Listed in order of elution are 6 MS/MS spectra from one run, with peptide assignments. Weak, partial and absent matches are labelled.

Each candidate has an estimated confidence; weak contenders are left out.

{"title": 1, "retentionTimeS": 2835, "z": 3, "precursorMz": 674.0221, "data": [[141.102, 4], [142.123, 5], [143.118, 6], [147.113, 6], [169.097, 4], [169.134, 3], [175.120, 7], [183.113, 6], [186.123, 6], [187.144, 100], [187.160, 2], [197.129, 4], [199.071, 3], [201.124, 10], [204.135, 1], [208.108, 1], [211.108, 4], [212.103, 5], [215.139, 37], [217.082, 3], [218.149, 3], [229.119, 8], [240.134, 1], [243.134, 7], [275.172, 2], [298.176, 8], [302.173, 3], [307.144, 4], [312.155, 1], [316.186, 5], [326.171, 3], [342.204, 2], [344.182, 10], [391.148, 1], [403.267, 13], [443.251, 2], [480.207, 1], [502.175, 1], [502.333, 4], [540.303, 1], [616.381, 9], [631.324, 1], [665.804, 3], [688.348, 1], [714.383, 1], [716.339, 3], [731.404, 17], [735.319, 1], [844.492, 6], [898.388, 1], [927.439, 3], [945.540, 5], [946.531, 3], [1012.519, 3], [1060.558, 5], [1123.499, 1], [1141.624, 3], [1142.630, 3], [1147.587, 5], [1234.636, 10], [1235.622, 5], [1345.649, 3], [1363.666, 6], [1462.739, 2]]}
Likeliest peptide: TITLEVESSDTIDNVK(cam)AK
Estimated confidence: 55%
Next best: TITLEVESSDTIDNVKAK(cam), probability 20%
The site of the modification is ambiguous.
Peaks accounted for for the leading candidate: y1 = 147.11; a2 = 187.14; b2-18 = 197.13; internal ES-18 = 199.07; y2-17 = 201.12; internal EV-18 = 211.11; b2 = 215.14; internal ES = 217.08; y2 = 218.15; internal EV = 229.12; internal LE = 243.13; b3-18 = 298.18; b3 = 316.19; internal TLE-18 = 326.17; internal LEV = 342.20; internal TLE = 344.18; internal SSDT = 391.15; y3 = 403.27; internal TLEV = 443.25; y4 = 502.33; b5-18 = 540.30; y5 = 616.38; y6-17 = 714.38; y6 = 731.40; y7 = 844.49; y8 = 945.54; y9 = 1060.56; y10 = 1147.59; y11 = 1234.64; y12-18 = 1345.65; y12 = 1363.67; y13 = 1462.74

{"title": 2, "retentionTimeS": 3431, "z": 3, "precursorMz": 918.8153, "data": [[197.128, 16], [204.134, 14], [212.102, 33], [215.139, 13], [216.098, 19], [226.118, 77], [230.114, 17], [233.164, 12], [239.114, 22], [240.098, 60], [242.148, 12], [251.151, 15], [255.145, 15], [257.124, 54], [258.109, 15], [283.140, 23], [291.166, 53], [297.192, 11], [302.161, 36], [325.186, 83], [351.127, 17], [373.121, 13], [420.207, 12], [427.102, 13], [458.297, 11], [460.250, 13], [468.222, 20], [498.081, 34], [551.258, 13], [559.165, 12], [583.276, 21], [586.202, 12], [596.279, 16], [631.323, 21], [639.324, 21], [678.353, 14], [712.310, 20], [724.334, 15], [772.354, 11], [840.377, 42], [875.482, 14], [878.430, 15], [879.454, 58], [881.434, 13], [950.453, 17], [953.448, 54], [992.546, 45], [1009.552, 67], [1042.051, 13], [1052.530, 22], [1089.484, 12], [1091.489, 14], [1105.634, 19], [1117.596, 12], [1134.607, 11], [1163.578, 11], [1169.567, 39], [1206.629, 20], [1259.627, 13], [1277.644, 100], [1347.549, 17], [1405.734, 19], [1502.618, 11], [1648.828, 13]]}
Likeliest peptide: LTQSQLAHLIN(deam)EKPQVIQEYESGK
Estimated confidence: 80%
Next best: LTQSQLAHLINEKPQVIQEYESGK as its M+1 isotope, probability 10%
Either deamidation, or the instrument picked a heavier isotope.
Organism: Arabidopsis thaliana
Peaks accounted for for the leading candidate: b2-18 = 197.13; y2 = 204.13; internal TQ-18 = 212.10; b2 = 215.14; internal QS = 216.10; internal PQ = 226.12; internal TQ = 230.11; internal QE-18 = 240.10; internal QL = 242.15; internal HL = 251.15; internal QE = 258.11; y5-18^2 = 283.14; y3 = 291.17; b3-18 = 325.19; y4 = 420.21; y8-18^2 = 468.22; y5 = 583.28; y11^2 = 639.32; y6 = 712.31; y7 = 840.38; b8 = 879.45; y8 = 953.45; b9 = 992.55; y9 = 1052.53; b10 = 1105.63; y10-17 = 1163.58; y21^2 = 1206.63; y11-18 = 1259.63; y11 = 1277.64; y12 = 1405.73

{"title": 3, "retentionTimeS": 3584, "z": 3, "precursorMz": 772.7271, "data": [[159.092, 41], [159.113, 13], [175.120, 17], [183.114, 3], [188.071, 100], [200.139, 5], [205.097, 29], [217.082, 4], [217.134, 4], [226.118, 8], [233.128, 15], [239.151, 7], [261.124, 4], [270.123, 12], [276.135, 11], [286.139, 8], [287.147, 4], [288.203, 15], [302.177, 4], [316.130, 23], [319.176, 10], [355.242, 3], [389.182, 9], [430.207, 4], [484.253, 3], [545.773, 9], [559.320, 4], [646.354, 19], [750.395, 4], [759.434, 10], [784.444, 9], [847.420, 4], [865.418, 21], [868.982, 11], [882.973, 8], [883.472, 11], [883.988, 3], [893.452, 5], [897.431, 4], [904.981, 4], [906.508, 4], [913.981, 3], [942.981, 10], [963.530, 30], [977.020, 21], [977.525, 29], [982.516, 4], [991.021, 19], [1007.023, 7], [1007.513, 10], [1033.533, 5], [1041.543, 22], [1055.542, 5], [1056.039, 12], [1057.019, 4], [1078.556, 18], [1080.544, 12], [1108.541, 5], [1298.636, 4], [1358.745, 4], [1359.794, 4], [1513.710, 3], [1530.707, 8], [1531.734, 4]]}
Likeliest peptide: EAFRVFDKDQN(deam)GFISAAELR as its M+2 isotope
Estimated confidence: 80%
Next best: EAFRVFDKDQNGFISAAELR as its M+3 isotope, probability 10%
Either deamidation, or the instrument picked a heavier isotope.
Peaks accounted for for the leading candidate: y1 = 175.12; y2 = 288.20; b9-18^2 = 545.77; y5 = 559.32; y6 = 646.35; b6 = 750.40; y7 = 759.43; b7-18 = 847.42; b7 = 865.42; y16-17^2 = 897.43; y8 = 906.51; y9 = 963.53; y10 = 1078.56; a9 = 1080.54; b9 = 1108.54

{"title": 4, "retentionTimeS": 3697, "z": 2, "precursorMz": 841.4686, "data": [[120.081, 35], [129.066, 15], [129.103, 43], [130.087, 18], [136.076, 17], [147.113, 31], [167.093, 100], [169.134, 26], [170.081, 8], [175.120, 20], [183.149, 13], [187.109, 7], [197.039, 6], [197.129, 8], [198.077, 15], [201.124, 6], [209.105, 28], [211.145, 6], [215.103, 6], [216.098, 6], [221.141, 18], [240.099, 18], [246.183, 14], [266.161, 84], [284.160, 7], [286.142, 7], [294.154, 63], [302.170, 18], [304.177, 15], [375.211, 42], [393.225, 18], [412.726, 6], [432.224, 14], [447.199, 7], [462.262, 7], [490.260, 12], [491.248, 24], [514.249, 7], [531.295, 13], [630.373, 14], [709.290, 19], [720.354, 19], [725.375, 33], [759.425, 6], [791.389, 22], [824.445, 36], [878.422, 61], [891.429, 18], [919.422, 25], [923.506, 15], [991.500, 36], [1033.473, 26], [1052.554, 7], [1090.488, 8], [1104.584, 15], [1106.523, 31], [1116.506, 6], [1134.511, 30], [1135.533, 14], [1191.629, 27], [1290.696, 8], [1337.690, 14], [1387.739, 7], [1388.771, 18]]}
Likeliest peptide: H(cam)VVFGQVVEGLDVVK
Estimated confidence: 65%
Next best: none close
Peaks accounted for: immonium F = 120.08; y1-18 = 129.10; y1-17 = 130.09; y1 = 147.11; a1 = 167.09; internal DV-28 = 187.11; internal DV = 215.10; y2 = 246.18; a2 = 266.16; internal VEG = 286.14; b2 = 294.15; b3-18 = 375.21; b3 = 393.23; b7^2 = 412.73; internal VFGQ = 432.22; b8^2 = 462.26; b6 = 725.38; y7 = 759.43; b7 = 824.45; b8 = 923.51; b9 = 1052.55; b12 = 1337.69; y13 = 1388.77

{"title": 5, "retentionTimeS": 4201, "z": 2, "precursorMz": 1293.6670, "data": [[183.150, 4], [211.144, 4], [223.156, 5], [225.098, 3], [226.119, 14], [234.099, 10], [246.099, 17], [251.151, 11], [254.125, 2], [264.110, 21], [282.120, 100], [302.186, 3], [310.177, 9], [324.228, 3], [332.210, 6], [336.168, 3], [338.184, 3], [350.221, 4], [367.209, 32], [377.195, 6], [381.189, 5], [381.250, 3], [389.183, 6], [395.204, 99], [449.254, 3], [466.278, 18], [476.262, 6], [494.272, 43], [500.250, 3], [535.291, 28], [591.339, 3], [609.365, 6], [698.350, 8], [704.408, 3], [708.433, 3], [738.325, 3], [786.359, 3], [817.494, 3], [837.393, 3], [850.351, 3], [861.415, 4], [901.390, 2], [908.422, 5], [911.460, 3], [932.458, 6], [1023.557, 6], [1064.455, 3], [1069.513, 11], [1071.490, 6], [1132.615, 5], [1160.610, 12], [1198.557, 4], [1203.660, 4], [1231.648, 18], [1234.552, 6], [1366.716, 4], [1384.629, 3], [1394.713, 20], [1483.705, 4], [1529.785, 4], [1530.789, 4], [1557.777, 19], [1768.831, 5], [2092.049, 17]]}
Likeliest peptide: GSHLVPLIGIDVWEHAYYPQYK as its M+1 isotope
Estimated confidence: 99%
Next best: none close
Elemental formula: C124H177N29O32; Calculated monoisotopic mass: 2584.3114 Da
Peaks accounted for: internal PL-28 = 183.15; internal PL = 211.14; internal HL-28 = 223.16; internal SH = 225.10; internal PQ = 226.12; internal HL = 251.15; a3 = 254.13; b3-18 = 264.11; b3 = 282.12; y2 = 310.18; internal PLI = 324.23; internal SHL = 338.18; internal HLV = 350.22; a4 = 367.21; b4-18 = 377.20; internal PLIG = 381.25; internal YPQ = 389.18; b4 = 395.20; a5 = 466.28; b5-18 = 476.26; b5 = 494.27; y4 = 535.29; internal PLIGID = 609.37; y5 = 698.35; b7 = 704.41; b8 = 817.49; y6 = 861.42; y7 = 932.46; y8 = 1069.51; y9 = 1198.56; y10 = 1384.63; y11 = 1483.71; y14 = 1768.83; y17 = 2092.05

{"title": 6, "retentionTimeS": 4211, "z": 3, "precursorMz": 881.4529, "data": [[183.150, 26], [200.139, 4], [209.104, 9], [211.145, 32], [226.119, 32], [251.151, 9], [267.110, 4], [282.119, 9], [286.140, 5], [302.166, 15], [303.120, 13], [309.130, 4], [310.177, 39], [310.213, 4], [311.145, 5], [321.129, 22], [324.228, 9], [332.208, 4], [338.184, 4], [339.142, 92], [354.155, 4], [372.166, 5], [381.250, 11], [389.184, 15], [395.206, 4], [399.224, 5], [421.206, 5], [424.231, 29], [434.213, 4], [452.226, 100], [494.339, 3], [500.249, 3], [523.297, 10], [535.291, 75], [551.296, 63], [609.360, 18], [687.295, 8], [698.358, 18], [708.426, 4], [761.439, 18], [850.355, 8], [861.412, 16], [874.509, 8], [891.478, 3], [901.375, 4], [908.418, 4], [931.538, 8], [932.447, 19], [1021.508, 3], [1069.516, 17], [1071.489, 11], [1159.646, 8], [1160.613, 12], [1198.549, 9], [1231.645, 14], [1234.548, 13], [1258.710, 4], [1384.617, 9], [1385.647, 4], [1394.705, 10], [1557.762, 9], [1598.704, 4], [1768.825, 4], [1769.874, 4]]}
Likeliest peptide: (cam)-GSHLVPLIGIDVWEHAYYPQYK
Estimated confidence: 40%
Next best: GSH(cam)LVPLIGIDVWEHAYYPQYK, probability 30%
The site of the modification is ambiguous.
Peaks accounted for for the leading candidate: internal PL-28 = 183.15; internal HA = 209.10; internal PL = 211.15; internal PQ = 226.12; internal HL = 251.15; internal EH = 267.11; internal GID = 286.14; y2 = 310.18; internal LVP = 310.21; a3 = 311.15; b3-18 = 321.13; internal PLI = 324.23; internal SHL = 338.18; b3 = 339.14; internal HAY = 372.17; internal PLIG = 381.25; internal YPQ = 389.18; internal IGID = 399.22; y3-17 = 421.21; a4 = 424.23; b4-18 = 434.21; b4 = 452.23; a5 = 523.30; y4 = 535.29; b5 = 551.30; internal PLIGID = 609.36; y5 = 698.36; b7 = 761.44; y6 = 861.41; b8 = 874.51; b16^2 = 891.48; b9 = 931.54; y7 = 932.45; y8 = 1069.52; b11 = 1159.65; y9 = 1198.55; b12 = 1258.71; y10 = 1384.62; y12 = 1598.70; y14 = 1768.83

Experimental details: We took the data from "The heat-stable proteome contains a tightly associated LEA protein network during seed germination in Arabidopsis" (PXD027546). Species of origin: Arabidopsis thaliana. The study follows Arabidopsis seed germination over 72 hours, from dry seed through 24, 36, 48, 60 and 72 hours after imbibition. It focuses on the heat-stable proteome, including late embryogenesis abundant proteins, alongside primary metabolites. Three biological replicates per time point were used for proteomics. Conditions of this sample: strain: Col-0; genotype: wild type; extract: heat-stable protein fraction. The sample was digested using trypsin. Tandem mass spectra were obtained on Q Exactive HF by means of HCD fragmentation.